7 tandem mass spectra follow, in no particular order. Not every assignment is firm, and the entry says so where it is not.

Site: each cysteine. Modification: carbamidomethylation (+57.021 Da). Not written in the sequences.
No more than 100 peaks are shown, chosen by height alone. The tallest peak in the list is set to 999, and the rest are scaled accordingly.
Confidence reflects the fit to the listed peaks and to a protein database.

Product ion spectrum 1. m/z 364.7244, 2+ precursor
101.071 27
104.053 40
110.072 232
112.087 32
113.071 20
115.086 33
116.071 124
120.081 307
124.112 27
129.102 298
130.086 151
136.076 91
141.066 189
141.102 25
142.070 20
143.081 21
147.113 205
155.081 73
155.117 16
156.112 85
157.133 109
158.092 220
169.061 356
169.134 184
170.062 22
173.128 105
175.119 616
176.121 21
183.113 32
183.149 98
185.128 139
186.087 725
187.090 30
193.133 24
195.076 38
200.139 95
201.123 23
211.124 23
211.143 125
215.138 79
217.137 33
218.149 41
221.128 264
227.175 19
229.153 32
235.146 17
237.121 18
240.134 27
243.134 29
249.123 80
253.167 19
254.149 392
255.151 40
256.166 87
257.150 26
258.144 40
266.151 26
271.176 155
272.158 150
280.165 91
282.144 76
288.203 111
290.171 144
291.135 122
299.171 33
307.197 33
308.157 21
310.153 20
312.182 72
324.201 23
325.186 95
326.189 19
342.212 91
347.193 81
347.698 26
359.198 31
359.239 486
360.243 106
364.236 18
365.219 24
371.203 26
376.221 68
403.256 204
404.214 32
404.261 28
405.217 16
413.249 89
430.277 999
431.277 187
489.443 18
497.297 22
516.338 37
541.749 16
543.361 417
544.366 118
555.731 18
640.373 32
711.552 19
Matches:
* ANIAALR, secure
Modified residues: none
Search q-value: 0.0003
Organism: Neurospora crassa
Stretches of unproven order: A1-N2
What each peak is: immonium R-NH3 (112.09) | internal AA-CO (115.09) | internal AA (143.08) | internal IA-CO (157.13) | a2 (158.09) | b2-NH3 (169.06) | y1 (175.12) | y1 13C (176.12) | internal IA (185.13) | b2 (186.09) | b2 13C (187.09) | internal IAA (256.17) | a3 (271.18) | b3-NH3 (282.14) | y2 (288.20) | b3 (299.17) | y3-NH3 (342.21) | y3 (359.24) | y3 13C (360.24) | y4-NH3 (413.25) | y4 (430.28) | y4 13C (431.28) | y5 (543.36) | y5 13C (544.37) | y6-NH3 (640.37)

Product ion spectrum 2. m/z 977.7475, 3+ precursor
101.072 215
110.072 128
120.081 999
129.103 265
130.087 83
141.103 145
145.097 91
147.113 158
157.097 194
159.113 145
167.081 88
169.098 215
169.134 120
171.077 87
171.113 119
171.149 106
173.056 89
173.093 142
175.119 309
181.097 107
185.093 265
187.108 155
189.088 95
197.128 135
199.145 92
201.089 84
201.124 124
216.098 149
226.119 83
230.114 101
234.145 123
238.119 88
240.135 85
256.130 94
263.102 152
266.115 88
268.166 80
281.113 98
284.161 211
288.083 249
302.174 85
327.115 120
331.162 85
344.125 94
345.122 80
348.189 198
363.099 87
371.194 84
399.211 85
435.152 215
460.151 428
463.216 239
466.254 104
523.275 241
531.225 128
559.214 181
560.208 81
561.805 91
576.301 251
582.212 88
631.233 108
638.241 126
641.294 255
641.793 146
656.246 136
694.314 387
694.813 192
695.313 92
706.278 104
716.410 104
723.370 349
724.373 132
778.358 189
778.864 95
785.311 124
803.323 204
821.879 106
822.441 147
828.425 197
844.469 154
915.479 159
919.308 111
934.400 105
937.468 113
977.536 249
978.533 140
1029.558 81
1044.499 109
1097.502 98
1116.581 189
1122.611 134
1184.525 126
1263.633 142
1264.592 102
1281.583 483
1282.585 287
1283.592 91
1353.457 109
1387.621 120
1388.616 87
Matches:
* TASS(ph)DTEFFDGDVVVPSCDVFLDNSK, uncertain
* TAS(ph)SDTEFFDGDVVVPSCDVFLDNSK, uncertain
* TASSDT(ph)EFFDGDVVVPSCDVFLDNSK, outside chance
Organism: Neurospora crassa
What each peak is (best match): immonium F (120.08) | y1-H2O (129.10) | y1-NH3 (130.09) | a2 (145.10) | y1 (147.11) | b2 (173.09) | y2 (234.15) | internal VPS (284.16) | internal DGD (288.08) | internal PSC-H2O (327.12) | y3-NH3 (331.16) | internal PSC (345.12) | y3 (348.19) | internal SCD (363.10) | internal GDVV (371.19) | internal FDGD (435.15) | internal PSCD (460.15) | y4 (463.22) | y5 (576.30) | y11++ (641.29) | y11++ 13C (641.79) | y6 (723.37) | y6 13C (724.37) | y7 (822.44) | b8 (919.31) | y8 (937.47) | y9 (1097.50) | y10 (1184.53) | y11 (1281.58) | y11 13C (1282.59) | y11 13C2 (1283.59) | b12 (1353.46)

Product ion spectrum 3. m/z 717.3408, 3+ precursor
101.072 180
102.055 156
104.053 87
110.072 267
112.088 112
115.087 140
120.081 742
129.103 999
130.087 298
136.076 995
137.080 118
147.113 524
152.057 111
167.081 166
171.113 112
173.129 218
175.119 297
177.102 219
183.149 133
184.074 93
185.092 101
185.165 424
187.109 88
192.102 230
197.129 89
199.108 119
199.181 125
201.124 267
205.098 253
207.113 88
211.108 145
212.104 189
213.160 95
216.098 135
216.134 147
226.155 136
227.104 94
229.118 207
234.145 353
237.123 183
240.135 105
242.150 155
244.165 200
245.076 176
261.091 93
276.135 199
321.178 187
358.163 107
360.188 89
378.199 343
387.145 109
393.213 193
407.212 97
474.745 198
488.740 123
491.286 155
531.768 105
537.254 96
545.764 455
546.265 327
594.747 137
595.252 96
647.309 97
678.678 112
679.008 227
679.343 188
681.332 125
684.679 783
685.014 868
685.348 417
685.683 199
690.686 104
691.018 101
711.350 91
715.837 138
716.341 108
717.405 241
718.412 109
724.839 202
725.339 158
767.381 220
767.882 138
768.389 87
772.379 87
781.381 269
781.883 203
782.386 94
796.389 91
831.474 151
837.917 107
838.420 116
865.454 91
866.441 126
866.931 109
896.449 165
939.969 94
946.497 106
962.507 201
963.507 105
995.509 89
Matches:
* RNS(ph)RGPYYNPSSSLLGSSK, secure
Modified residues: phosphorylation on S3
Organism: Neurospora crassa
Stretches of unproven order: R1-N9, S11-L14
What each peak is: immonium R-NH3 (112.09) | y1-H2O (129.10) | y1-NH3 (130.09) | immonium Y (136.08) | immonium Y 13C (137.08) | y1 (147.11) | y2-H2O (216.13) | y2 (234.15) | y3 (321.18) | y4-H2O (360.19) | y4 (378.20) | b7-H3PO4++ (407.21) | b8-H3PO4++ (488.74) | y5 (491.29) | b9-H3PO4++ (545.76) | b9-H3PO4++ 13C (546.27) | b9++ (594.75) | b9++ 13C (595.25) | b12-H3PO4++ (681.33) | parent-H3PO4+++ (684.68) | parent-H3PO4+++ 13C (685.01) | parent-H3PO4+++ 13C2 (685.35) | parent-H3PO4+++ 13C3 (685.68) | b13-H3PO4++ (724.84) | b13-H3PO4++ 13C (725.34) | b14-H3PO4++ (781.38) | b14-H3PO4++ 13C (781.88) | b14-H3PO4++ 13C2 (782.39) | b15-H3PO4++ (837.92) | b15-H3PO4++ 13C (838.42) | y9 (865.45) | b16-H3PO4++ (866.44) | y10 (962.51) | y10 13C (963.51)

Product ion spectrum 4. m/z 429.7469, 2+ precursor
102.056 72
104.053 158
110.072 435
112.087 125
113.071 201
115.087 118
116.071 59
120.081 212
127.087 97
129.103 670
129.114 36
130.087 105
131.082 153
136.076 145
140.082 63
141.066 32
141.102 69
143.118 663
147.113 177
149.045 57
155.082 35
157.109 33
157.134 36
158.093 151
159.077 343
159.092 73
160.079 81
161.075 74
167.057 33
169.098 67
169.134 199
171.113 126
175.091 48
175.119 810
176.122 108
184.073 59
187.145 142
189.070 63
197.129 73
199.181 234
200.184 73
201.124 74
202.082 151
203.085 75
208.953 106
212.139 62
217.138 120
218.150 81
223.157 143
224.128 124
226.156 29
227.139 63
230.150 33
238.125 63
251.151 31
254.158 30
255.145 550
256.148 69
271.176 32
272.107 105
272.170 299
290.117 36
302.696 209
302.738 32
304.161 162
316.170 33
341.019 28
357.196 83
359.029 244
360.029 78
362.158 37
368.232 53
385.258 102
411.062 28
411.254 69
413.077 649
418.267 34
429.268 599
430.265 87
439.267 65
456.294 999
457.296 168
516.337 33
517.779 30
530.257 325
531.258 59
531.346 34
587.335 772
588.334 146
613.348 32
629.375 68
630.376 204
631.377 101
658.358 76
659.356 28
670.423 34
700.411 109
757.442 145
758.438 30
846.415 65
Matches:
* TGLMALPR, secure
Modified residues: none
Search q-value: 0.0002
Organism: Neurospora crassa
Stretches of unproven order: none
What each peak is: immonium M (104.05) | immonium R-NH3 (112.09) | immonium R (129.11) | a2 (131.08) | b2-H2O (141.07) | y1-H2O (157.11) | y1-NH3 (158.09) | b2 (159.08) | b2 13C (160.08) | y1 (175.12) | y1 13C (176.12) | y2-NH3 (255.15) | y2-NH3 13C (256.15) | y2 (272.17) | internal LMA (316.17) | y3-NH3 (368.23) | y3 (385.26) | y4-NH3 (439.27) | y4 (456.29) | y4 13C (457.30) | y5 (587.34) | y5 13C (588.33) | y6 (700.41) | y7 (757.44)

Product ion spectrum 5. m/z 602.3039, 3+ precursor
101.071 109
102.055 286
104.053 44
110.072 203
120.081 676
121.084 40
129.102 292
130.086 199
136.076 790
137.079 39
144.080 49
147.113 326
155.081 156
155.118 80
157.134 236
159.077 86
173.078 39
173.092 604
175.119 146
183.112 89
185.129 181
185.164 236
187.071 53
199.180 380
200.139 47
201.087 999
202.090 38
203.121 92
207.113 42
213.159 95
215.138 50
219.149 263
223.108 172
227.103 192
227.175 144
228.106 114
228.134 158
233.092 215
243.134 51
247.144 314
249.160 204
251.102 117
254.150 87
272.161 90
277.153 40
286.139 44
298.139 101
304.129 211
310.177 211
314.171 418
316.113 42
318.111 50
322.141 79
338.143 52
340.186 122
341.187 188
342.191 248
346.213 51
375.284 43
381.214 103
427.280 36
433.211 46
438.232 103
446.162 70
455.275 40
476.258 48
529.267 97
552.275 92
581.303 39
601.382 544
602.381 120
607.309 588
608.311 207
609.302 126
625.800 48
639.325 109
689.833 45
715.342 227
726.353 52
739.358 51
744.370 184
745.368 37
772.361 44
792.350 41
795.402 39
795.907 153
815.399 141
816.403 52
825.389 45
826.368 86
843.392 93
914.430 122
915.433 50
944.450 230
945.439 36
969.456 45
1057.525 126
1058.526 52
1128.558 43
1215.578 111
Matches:
* AELIYSALEAHPEAYK, probable
Modified residues: none
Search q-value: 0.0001
Organism: Neurospora crassa
Stretches of unproven order: A1-E2, P12-E13
What each peak is: immonium E (102.06) | immonium H (110.07) | y1-H2O (129.10) | y1-NH3 (130.09) | immonium Y (136.08) | immonium Y 13C (137.08) | y1 (147.11) | a2 (173.09) | b2 (201.09) | b2 13C (202.09) | internal SAL-H2O (254.15) | internal SAL (272.16) | internal PEA (298.14) | internal YSA-H2O (304.13) | y2 (310.18) | b3 (314.17) | internal YSA (322.14) | internal EAH (338.14) | y3 (381.21) | y9++ (529.27) | y5 (607.31) | y5 13C (608.31) | b12-H2O++ (639.33) | y12++ (689.83) | y6-H2O (726.35) | b14-H2O++ (739.36) | y6 (744.37) | y6 13C (745.37) | y7 (815.40) | y7 13C (816.40) | y8 (944.45) | y9 (1057.53) | y9 13C (1058.53) | y10 (1128.56) | y11 (1215.58)

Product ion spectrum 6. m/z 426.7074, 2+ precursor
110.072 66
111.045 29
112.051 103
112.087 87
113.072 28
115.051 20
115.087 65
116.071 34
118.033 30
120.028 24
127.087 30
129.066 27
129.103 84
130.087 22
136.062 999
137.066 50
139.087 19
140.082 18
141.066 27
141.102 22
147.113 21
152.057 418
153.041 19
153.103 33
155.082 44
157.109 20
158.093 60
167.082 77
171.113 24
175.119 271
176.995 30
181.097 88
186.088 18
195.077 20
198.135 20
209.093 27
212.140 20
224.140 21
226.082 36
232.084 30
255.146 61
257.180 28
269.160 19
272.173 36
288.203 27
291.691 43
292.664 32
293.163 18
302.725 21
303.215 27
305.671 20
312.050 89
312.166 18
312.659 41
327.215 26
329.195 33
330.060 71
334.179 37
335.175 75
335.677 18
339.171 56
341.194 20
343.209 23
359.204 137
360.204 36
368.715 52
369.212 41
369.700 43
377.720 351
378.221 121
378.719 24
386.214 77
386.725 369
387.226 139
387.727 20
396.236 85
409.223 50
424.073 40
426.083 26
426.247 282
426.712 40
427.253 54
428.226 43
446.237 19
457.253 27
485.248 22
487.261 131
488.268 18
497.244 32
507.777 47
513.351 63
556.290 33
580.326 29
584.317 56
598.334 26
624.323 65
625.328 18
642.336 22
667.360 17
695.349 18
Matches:
* LGRS(ph)PSR, secure
Modified residues: phosphorylation on S4
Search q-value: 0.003
Organism: Neurospora crassa
Stretches of unproven order: L1-G2, P5-S6
What each peak is: immonium R-NH3 (112.09) | b2-H2O (153.10) | y1-H2O (157.11) | y1-NH3 (158.09) | b2 (171.11) | y1 (175.12) | y5-H3PO4++ (292.66) | y5-H3PO4++ 13C (293.16) | b3 (327.22) | y3-H2O (341.19) | y3 (359.20) | y3 13C (360.20) | parent-H3PO4++ (377.72) | parent-H3PO4++ 13C (378.22) | parent-H3PO4++ 13C2 (378.72) | b4-H3PO4 (396.24) | parent++ (426.71) | b6-H3PO4 (580.33)

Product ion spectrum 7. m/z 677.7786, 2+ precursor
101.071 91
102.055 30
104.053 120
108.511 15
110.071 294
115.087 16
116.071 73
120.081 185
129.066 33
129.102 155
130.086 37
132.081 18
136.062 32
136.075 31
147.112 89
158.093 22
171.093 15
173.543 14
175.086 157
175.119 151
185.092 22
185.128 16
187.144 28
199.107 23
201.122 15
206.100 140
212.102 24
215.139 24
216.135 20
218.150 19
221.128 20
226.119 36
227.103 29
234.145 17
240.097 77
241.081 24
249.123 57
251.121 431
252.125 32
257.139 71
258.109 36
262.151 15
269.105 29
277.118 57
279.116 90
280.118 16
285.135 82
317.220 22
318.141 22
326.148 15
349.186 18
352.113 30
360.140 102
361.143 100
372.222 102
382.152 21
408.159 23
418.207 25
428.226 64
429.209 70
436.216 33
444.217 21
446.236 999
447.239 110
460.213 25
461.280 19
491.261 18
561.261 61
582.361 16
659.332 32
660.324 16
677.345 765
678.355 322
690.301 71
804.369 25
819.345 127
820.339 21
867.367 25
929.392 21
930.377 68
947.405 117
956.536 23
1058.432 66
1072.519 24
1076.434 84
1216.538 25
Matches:
* MFEQEEDPSSR, secure
Modified residues: none
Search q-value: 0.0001
Organism: Neurospora crassa
Stretches of unproven order: M1-F2
What each peak is: immonium Q (101.07) | immonium E (102.06) | immonium M (104.05) | immonium F (120.08) | y1-NH3 (158.09) | y1 (175.12) | internal PS (185.09) | internal EQ-H2O (240.10) | internal FE-CO (249.12) | a2 (251.12) | a2 13C (252.13) | internal EQ (258.11) | y2 (262.15) | internal FE (277.12) | b2 (279.12) | b2 13C (280.12) | y3 (349.19) | b3 (408.16) | y4-H2O (428.23) | y4-NH3 (429.21) | y4 (446.24) | y4 13C (447.24) | y5 (561.26) | y6 (690.30) | y7 (819.35) | y8-H2O (929.39) | y8-NH3 (930.38) | y8 (947.41) | y9-H2O (1058.43)

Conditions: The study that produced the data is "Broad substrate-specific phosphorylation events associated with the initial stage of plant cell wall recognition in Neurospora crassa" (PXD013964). Sample source (organism): Neurospora crassa. The peptides result from digestion with trypsin. Instrument used: Q Exactive.